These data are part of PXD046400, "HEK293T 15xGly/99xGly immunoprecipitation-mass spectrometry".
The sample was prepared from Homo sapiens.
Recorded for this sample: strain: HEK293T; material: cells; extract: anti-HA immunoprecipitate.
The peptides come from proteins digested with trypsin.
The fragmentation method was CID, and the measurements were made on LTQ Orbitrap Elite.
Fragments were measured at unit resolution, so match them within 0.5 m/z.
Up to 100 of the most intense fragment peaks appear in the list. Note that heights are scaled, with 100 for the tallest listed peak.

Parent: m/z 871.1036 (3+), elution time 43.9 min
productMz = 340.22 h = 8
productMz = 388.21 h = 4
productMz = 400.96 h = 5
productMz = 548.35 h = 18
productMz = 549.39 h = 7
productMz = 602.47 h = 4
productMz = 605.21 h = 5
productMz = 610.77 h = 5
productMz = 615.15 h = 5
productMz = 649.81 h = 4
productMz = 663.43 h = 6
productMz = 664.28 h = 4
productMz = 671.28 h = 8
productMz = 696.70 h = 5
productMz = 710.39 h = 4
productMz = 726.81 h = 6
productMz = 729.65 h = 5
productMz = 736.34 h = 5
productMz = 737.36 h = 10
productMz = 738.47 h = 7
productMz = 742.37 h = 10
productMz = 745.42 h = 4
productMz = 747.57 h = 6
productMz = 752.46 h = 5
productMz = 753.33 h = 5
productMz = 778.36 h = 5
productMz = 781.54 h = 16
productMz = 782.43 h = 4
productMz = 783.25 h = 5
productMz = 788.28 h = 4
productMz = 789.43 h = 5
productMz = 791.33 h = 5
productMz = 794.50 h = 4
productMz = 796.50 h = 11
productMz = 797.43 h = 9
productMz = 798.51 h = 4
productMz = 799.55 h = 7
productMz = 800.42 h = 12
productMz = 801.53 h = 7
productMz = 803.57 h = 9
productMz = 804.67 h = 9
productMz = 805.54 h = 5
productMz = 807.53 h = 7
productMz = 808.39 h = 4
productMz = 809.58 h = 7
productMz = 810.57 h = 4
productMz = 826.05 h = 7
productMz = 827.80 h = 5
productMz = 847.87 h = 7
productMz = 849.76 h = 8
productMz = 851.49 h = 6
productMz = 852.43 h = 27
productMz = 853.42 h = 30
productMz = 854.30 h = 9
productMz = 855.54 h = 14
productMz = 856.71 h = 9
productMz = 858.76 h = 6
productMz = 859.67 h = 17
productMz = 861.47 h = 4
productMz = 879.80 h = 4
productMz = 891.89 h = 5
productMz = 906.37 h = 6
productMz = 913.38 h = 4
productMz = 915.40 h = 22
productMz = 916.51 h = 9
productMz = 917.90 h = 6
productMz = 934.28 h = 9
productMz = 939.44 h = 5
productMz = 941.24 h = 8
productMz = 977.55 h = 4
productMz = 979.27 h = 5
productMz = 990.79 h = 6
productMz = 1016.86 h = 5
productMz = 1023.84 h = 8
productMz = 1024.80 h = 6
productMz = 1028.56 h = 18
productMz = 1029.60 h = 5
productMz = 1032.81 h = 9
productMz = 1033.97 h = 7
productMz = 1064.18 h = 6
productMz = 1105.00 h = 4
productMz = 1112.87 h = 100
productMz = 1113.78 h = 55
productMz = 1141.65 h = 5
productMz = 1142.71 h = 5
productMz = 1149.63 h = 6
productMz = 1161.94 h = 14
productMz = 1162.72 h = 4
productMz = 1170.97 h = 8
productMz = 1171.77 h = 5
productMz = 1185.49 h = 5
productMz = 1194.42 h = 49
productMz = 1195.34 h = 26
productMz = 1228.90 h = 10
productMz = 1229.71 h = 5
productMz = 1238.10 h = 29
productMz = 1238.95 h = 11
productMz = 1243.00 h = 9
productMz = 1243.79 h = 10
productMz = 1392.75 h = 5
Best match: HSYPFVTFQLYSLIDHDYIPR (high, 99%)
Elemental formula: C125H175N29O33
Calculated monoisotopic mass: 2610.2907 Da
Observed mass: 2610.289 Da
Residues the ladder does not order: F5-S12, Y18-I19, P20-R21
Labelled peaks:
y4: 548.35
y5: 663.43
y6: 800.42
y7: 915.40
y8: 1028.56
y9: 1141.65
y17++: 1064.18
y18++: 1112.87
y18+++: 742.37
y19++: 1194.42
y19+++: 796.50
y20++: 1238.10
b3: 388.21
b17++: 1032.81
b19++: 1170.97
y4 isotope: 549.39
y6 isotope: 801.53
y7 isotope: 916.51
y8 isotope: 1029.60